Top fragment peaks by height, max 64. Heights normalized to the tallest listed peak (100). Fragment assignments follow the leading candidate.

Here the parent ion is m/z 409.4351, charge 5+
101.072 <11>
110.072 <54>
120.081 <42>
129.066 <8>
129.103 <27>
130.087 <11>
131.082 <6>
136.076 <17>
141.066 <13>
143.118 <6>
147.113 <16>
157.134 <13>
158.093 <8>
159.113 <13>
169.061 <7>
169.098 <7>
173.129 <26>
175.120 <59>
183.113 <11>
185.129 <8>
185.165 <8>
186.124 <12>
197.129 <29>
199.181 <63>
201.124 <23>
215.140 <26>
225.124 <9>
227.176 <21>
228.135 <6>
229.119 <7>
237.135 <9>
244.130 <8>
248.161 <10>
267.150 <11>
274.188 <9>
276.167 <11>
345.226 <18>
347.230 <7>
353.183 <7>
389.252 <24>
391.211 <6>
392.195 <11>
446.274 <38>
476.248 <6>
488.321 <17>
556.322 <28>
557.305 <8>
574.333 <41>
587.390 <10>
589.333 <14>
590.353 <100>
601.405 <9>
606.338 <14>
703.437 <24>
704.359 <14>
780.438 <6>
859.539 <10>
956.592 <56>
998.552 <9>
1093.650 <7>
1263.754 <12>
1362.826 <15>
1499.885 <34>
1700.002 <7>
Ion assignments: 175.120 (y_1+), 956.592 (y_8+), 110.072 (immonium H), 1499.885 (y_13+), 389.252 (y_3+), 488.321 (y_4+), 1362.826 (y_12+), 186.124 (y_3-H2O++), 1263.754 (y_11+), 276.167 (y_2+), 859.539 (y_7+), 587.390 (y_5+), 158.093 (a_2+), 1700.002 (y_15+), 169.061 (b_2-NH3+), 1093.650 (y_9+)
Match: ANGTTVHVGIHPSK[+57.0215]VVITR (prob. 0.75) or something unlisted (prob. 0.25)

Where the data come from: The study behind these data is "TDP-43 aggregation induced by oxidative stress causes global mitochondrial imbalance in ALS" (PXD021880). This sample is of Mus musculus origin. The sample was digested using trypsin. Instrument for these spectra: Q Exactive HF. Fragment m/z values are singly charged equivalents where a charge could be assigned, and as recorded otherwise.